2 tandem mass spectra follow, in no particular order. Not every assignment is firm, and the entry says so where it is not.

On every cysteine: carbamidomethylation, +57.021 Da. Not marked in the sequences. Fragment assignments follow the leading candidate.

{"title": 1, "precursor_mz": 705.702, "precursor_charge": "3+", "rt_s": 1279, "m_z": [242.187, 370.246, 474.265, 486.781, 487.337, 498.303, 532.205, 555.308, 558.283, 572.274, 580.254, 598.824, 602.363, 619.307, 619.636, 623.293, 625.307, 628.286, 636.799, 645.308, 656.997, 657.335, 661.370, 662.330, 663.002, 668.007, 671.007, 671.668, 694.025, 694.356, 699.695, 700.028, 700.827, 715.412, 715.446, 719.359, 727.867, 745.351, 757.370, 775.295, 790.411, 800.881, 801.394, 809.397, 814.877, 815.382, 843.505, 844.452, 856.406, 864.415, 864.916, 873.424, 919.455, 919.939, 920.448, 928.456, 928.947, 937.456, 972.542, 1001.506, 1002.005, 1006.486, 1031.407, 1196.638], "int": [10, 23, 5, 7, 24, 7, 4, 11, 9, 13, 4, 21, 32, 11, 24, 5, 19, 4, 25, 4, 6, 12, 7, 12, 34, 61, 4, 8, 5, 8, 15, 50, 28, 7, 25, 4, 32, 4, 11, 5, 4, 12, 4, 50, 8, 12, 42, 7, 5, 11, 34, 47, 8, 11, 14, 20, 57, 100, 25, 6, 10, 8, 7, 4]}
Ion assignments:
487.34	y4
602.36	y5
715.45	y6
843.51	y7
972.54	y8
486.78	y8^2
555.31	y9^2
1196.64	y10
598.82	y10^2
727.87	y12^2
809.40	y13^2
873.42	y14^2
937.46	y15^2
625.31	y15^3
1001.51	y16^2
668.01	y16^3
242.19	b2
370.25	b3
498.30	b4
661.37	b5
790.41	b6
919.46	b7
1006.49	b8
572.27	b9^2
636.80	b10^2
700.83	b11^2
757.37	b12^2
814.88	b13^2
719.36	y12-NH3^2
800.88	y13-NH3^2
864.42	y14-H2O^2
864.92	y14-NH3^2
928.46	y15-H2O^2
928.95	y15-NH3^2
628.29	b10-NH3^2
699.70	precursor-H2O^3
700.03	precursor-NH3^3
815.38	b13^2 isotope
1002.01	y16^2 isotope
Best hit: LKQQYEESHEQIDALRK - low; IKQQYEESHEQIDALRK - low
Leucine and isoleucine cannot be told apart here.

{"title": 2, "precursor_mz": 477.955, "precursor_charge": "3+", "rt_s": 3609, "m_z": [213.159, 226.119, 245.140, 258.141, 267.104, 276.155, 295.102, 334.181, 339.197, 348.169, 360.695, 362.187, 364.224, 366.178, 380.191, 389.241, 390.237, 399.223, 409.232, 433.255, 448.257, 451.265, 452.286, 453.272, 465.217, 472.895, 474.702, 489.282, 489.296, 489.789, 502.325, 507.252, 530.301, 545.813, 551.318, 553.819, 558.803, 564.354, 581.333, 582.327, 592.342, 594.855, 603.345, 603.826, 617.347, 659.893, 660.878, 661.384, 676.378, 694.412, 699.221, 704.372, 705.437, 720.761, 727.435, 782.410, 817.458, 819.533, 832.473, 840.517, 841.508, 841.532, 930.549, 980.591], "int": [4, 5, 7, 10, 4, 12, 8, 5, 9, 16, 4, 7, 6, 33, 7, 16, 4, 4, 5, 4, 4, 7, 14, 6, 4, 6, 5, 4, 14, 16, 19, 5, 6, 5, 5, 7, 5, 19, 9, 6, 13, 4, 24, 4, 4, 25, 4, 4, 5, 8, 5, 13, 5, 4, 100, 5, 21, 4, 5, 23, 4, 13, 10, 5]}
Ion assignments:
276.16	y2
389.24	y3
502.33	y4
727.44	y6
364.22	y6^2
840.52	y7
489.30	y8^2
553.82	y9^2
603.35	y10^2
659.89	y11^2
592.34	b5
705.44	b6
930.55	b8
258.14	y2-H2O
564.35	a5
213.16	int. LV
226.12	int. PQ
348.17	int. VEH-H2O
366.18	int. VEH
452.29	int. LPQI
581.33	int. PQIIE
Best hit: LLVEHLPQIIEK - moderate; ILVEHLPQIIEK - very low
Leucine and isoleucine cannot be told apart here.

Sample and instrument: Source species: Adineta vaga. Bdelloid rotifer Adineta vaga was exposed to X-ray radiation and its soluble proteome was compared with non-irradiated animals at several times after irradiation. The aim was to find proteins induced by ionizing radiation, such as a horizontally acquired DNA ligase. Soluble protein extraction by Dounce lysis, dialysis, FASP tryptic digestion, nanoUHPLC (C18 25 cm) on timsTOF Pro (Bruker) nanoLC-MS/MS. The sample: material: whole animal soluble protein extract. The proteins were cleaved with trypsin. The instrument in this experiment was timsTOF Pro.